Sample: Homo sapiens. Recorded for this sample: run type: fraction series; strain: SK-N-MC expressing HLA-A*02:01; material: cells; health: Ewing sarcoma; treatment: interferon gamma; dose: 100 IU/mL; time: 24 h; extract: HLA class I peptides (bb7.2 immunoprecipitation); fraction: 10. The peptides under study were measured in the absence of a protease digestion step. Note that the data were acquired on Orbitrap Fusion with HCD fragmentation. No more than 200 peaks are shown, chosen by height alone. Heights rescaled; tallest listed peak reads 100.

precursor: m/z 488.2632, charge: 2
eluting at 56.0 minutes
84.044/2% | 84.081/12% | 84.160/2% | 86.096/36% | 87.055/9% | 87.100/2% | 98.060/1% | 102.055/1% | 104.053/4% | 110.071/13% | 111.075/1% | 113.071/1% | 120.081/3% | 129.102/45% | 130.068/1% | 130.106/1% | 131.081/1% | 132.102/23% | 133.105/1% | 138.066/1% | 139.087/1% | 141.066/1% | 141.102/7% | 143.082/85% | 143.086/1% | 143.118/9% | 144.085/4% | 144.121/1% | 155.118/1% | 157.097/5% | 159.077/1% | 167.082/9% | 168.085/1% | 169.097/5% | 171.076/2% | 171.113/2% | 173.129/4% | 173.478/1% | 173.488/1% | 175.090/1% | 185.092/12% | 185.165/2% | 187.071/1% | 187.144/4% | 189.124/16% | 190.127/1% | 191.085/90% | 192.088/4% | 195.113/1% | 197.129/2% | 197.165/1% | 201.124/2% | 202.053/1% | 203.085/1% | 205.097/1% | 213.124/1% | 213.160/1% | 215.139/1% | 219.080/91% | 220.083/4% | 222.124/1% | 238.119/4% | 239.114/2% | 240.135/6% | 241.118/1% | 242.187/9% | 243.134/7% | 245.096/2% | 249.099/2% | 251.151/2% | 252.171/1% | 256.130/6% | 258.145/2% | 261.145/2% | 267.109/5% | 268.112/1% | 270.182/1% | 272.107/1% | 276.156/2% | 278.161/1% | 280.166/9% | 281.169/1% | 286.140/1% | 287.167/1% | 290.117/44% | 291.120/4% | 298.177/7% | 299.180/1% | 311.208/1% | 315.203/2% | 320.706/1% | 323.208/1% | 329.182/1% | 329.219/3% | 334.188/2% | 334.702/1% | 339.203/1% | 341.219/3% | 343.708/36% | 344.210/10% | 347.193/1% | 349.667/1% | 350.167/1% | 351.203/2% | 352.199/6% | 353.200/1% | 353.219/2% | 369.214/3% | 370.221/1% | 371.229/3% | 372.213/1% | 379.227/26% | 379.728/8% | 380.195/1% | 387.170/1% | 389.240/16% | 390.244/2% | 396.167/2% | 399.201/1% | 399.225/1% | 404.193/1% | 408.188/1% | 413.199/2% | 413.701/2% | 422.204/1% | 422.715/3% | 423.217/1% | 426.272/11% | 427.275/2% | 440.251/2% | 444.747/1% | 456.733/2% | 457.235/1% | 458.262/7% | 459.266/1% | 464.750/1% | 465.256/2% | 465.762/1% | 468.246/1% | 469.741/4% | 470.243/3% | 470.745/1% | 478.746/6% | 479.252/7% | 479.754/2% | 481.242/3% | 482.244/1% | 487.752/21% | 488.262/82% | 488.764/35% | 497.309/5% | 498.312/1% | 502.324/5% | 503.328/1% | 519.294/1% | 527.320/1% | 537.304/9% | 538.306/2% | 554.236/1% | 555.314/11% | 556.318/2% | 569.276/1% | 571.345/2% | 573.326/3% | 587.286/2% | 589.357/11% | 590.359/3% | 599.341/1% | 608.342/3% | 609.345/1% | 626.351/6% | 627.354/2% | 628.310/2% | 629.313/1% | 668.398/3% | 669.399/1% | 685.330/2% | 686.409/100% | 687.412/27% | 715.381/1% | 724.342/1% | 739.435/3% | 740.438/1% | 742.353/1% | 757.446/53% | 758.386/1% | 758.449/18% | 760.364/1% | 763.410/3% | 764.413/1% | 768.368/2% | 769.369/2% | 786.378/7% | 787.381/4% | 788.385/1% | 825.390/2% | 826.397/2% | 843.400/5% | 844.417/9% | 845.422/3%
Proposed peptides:
#1 SMAPSLKEL (0.99)
Molecular formula: C42H74N10O14S
Mass error: +1.2 ppm
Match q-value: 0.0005
Protein's organism: Homo sapiens
Order not shown by the fragments: none
Peak assignments:
686.41,y6
219.08,b2
191.09,a2
488.26,parent²⁺
757.45,y7
290.12,b3
86.10,Imm-L/I
343.71,y6²⁺
488.76,parent²⁺+i
687.41,y6+i
379.23,y7²⁺
132.10,y1
758.45,y7+i
389.24,y3
185.09,internal PS
84.08,Imm-K-NH3
426.27,internal PSLK
589.36,y5
555.31,internal PSLKE
344.21,y6²⁺+i
167.08,internal PS-H2O
242.19,internal LK
280.17,internal PSL-H2O
844.42,b8
379.73,y7²⁺+i
298.18,internal PSL
243.13,y2-H2O
141.10,internal AP-CO
458.26,internal SLKE
240.14,internal KE-H2O
256.13,internal APS
169.10,internal AP
157.10,internal PS-CO
502.32,y4
220.08,b2+i
192.09,a2+i
238.12,internal APS-H2O
104.05,Imm-M
291.12,b3+i
173.13,internal SL-CO
668.40,y6-H2O
369.21,internal APSL
371.23,y3-H2O
422.72,b8²⁺
739.44,y7-H2O
845.42,b8+i
329.22,internal SLK
590.36,y5+i
390.24,y3+i
587.29,b6
87.10,Imm-L/I+i
556.32,internal PSLKE+i
261.15,y2
571.35,y5-H2O
84.04,Imm-E-H2O
427.28,internal PSLK+i
201.12,internal SL
258.15,internal KE
715.38,b7
444.75,y8²⁺
175.09,internal MA-CO
133.11,y1+i
272.11,b3-H2O
311.21,internal SLK-H2O
503.33,y4+i
669.40,y6-H2O+i
102.06,Imm-E
281.17,internal PSL-H2O+i
740.44,y7-H2O+i
459.27,internal SLKE+i
569.28,b6-H2O
334.70,y6-H2O²⁺
203.09,internal MA
299.18,internal PSL+i
372.21,y3-NH3
168.09,internal PS-H2O+i
423.22,b8²⁺+i
387.17,b4